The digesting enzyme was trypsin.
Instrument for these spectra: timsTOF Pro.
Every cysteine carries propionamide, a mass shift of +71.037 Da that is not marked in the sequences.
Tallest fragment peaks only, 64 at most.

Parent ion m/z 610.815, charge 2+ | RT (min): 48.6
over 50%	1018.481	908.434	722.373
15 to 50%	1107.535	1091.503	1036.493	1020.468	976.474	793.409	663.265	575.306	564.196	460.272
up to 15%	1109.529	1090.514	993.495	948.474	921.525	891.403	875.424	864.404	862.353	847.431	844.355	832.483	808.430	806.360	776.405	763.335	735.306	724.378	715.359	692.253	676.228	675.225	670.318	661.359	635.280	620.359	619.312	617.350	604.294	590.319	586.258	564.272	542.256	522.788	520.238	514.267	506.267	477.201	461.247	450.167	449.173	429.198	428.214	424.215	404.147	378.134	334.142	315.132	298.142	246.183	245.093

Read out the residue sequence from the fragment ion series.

The precursor's neutral mass is 1219.615 Da, given m/z 610.815 and charge 2+.

y ladder as read from the C-terminus, with water plus a proton (19.018) as the base:
y2 246.183: +227.165 = possibly K + V (order not shown)
y4 460.272: +214.089 = possibly D + V (order not shown)
y5 575.306: +115.034 = D
y6 722.373: +147.067 = F
y7 793.409: +71.036 = A
y8 908.434: +115.025 = D
y9 1036.493: +128.059 = Q
y10 1107.535: +71.042 = A
Subtract the last y ion from the whole peptide (MH+): 113.09 = L/I

What the steps support is LAQDAFD(214.089 Da)(227.165 Da); they leave the rest open. Each L may be isoleucine.

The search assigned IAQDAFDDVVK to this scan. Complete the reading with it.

214.089 = DV (calculated 214.095)
227.165 = VK (calculated 227.163)
Whole peptide: calculated 1219.608 Da, measured 1219.615.

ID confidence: 0.99
Interpreted peaks: y2 at 246.183, internal AQD at 315.132, internal DAF at 334.142, b4 at 428.214, internal DDVV at 429.198, y4 at 460.272, internal FDDV at 477.201, y5 at 575.306, y6 at 722.373, y7 at 793.409, y8-NH3 at 891.403, y8 at 908.434, y9-H2O at 1018.481, y9 at 1036.493, y10-NH3 at 1090.514, y10 at 1107.535